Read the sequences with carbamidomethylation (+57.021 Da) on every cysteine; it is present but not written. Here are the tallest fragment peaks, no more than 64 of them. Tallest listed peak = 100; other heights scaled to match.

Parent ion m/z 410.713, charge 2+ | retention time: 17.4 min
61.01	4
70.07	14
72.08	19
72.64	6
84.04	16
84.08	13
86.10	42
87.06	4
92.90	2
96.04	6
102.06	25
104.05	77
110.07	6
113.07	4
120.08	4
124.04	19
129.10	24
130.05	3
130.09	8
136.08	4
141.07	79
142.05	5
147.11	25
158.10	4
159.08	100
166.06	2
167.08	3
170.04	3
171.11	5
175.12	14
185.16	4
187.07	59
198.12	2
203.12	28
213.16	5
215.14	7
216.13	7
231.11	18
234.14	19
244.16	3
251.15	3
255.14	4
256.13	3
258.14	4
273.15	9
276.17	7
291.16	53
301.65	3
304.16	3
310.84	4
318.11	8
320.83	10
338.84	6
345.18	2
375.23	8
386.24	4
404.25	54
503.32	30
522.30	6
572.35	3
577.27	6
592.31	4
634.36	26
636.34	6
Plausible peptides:
1) GEMVLGSK 99%
PTMs: none; Share of listed intensity explained: 71%; Bond coverage: 6 of 7; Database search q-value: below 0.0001
Explained peaks: 72.08 is V immonium, 84.04 is E-H2O immonium, 84.08 is K-NH3 immonium, 86.10 is L/I immonium, 102.06 is E immonium, 104.05 is M immonium, 129.10 is y1-H2O, 130.09 is y1-NH3, 147.11 is y1, 159.08 is a2, 171.11 is int(LG), 185.16 is int(VL-CO), 187.07 is b2, 203.12 is int(MV-CO), 213.16 is int(VL), 216.13 is y2-H2O, 231.11 is int(MV), 234.14 is y2, 258.14 is int(LGS), 273.15 is y3-H2O, 291.16 is y3, 318.11 is b3, 386.24 is y4-H2O, 404.25 is y4, 503.32 is y5, 634.36 is y6

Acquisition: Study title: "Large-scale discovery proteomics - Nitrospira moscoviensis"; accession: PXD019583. The sample is from Nitrospira moscoviensis. Recorded for this sample: run type: fraction series; strain: M-1; genome: NZ_CP011801.1; material: cells; medium: NOB mineral salts medium with nitrite; setting: membrane bioreactor, steady state; extract: soluble protein fraction, high pH reversed-phase fractionated; fraction: high pH fraction 8. Proteins were proteolysed with trypsin. Measurements were performed with Q Exactive as the instrument.